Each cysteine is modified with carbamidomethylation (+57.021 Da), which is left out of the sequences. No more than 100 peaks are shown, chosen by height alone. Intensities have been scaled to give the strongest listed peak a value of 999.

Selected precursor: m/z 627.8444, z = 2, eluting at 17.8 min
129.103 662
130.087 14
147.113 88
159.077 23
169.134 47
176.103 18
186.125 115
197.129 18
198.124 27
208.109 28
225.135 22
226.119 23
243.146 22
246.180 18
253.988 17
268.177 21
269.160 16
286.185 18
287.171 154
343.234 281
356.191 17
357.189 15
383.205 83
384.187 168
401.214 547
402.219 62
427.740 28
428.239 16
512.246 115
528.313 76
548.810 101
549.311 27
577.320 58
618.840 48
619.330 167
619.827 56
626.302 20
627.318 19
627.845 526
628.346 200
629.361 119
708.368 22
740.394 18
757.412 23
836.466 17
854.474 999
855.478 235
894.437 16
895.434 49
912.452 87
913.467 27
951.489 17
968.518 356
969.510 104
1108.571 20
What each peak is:
854.474 → y8
129.103 → y1-H2O
401.214 → b4
627.845 → precursor^2+
968.518 → y9
343.234 → y3
855.478 → y8 isotope
628.346 → precursor^2+ isotope
384.187 → b4-NH3
619.330 → precursor-NH3^2+
287.171 → b3
512.246 → internal-PQTGQ
186.125 → internal-GK
548.810 → y10^2+
147.113 → y1
912.452 → b9
383.205 → b4-H2O
528.313 → y5
402.219 → b4 isotope
577.320 → y11^2+
619.827 → precursor-NH3^2+ isotope
895.434 → b9-NH3
618.840 → precursor-H2O^2+
169.134 → internal-PV-CO
427.740 → y8^2+
198.124 → internal-PQ-CO
549.311 → y10^2+ isotope
159.077 → b2
226.119 → internal-PQ
757.412 → y7
243.146 → internal-KN
1108.571 → b11
246.180 → y2
197.129 → internal-PV
740.394 → y7-NH3
951.489 → y9-NH3
836.466 → y8-H2O
428.239 → y8^2+ isotope
894.437 → b9-H2O
269.160 → b3-H2O
130.087 → y1-NH3
Candidates:
- TGKNPQTGQPVK - 99%
Calculated mass: 1253.6728 Da
Error: +1.2 ppm
Share of listed intensity explained: 92%
Bonds covered: 9 of 11
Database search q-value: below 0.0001
Observed mass: 1253.674 Da

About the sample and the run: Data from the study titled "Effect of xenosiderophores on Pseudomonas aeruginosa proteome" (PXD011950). The sample under study is from Pseudomonas aeruginosa PAO1. Recorded for this sample: strain: PAO1; material: cell lysate; medium: iron-starvation medium. Cleaved with trypsin. Instrument used: Q Exactive.